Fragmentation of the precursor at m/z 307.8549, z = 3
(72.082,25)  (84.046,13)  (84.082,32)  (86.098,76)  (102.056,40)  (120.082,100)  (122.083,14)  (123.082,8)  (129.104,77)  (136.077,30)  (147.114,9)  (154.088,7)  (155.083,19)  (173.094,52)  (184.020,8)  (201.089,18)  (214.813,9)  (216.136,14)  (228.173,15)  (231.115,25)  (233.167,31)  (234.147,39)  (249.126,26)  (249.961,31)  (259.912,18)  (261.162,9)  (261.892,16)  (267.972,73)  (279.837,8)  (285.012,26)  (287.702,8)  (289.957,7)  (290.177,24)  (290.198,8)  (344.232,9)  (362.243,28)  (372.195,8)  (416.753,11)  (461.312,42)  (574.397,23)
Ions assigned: 147.114 -> y1, 234.147 -> y2, 362.243 -> y3, 461.312 -> y4, 574.397 -> y5, 287.702 -> y5^2, 201.089 -> b2, 129.104 -> y1-H2O, 216.136 -> y2-H2O, 344.232 -> y3-H2O, 416.753 -> y7-H2O^2, 173.094 -> a2, 228.173 -> int VK, 233.167 -> int FL-CO, 261.162 -> int FL, 72.082 -> imm V, 84.046 -> imm E-H2O, 84.082 -> imm K-NH3, 86.098 -> imm L/I, 102.056 -> imm E, 120.082 -> imm F
Best match: AEFLVKSK - 0.99
Modified residues: none
Elemental formula: C43H72N10O12
Precursor mass error: +10.6 ppm
Share of listed intensity explained: 65%
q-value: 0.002

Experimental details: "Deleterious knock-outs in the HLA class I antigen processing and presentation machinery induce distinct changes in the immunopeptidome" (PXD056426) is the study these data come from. This sample is of Homo sapiens origin. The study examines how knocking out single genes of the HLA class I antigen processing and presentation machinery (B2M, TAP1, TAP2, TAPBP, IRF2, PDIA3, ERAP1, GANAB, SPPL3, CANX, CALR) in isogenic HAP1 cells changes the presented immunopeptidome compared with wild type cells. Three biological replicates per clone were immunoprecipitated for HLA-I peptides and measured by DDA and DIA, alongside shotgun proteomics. The sample: strain: HAP1; material: cultured cells; extract: HLA class I immunopeptides (W6/32 immunoprecipitation). The peptides were analyzed without enzymatic digestion. The peptide ions were fragmented by HCD; the mass spectrometer was Q Exactive HF.